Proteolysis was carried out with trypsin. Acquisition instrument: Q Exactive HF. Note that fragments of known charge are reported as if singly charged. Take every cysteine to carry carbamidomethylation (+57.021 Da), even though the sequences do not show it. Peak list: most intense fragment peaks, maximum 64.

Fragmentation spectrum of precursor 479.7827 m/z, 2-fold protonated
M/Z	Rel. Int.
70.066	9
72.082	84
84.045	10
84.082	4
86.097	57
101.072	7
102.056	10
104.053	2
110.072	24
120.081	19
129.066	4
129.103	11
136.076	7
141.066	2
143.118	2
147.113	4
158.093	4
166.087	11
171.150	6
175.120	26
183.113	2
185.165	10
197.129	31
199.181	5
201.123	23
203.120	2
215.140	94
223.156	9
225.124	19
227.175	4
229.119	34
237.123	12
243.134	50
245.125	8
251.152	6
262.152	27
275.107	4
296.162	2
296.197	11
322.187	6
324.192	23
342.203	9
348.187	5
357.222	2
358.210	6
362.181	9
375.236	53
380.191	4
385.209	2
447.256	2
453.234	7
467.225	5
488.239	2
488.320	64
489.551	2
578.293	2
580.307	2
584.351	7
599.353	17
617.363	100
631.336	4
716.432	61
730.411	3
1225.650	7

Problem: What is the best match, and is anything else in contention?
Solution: ELVEILSR
Assignment confidence: almost certain
Runners-up: n/a

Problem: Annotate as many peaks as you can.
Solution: 175.120 = y1; 262.152 = y2; 375.236 = y3; 488.320 = y4; 617.363 = y5; 716.432 = y6; 243.134 = b2; 342.203 = b3; 158.093 = y1-NH3; 245.125 = y2-NH3; 357.222 = y3-H2O; 358.210 = y3-NH3; 599.353 = y5-H2O; 225.124 = b2-H2O; 324.192 = b3-H2O; 453.234 = b4-H2O; 102.056 = a1; 215.140 = a2; 183.113 = int(LS-H2O); 199.181 = int(IL-CO); 201.123 = int(LS); 227.175 = int(IL); 229.119 = int(VE); 72.082 = imm V; 84.045 = imm E-H2O; 86.097 = imm L/I

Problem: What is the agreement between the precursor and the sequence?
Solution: Calculation gives m/z 479.7820, hence an error of +1.4 ppm.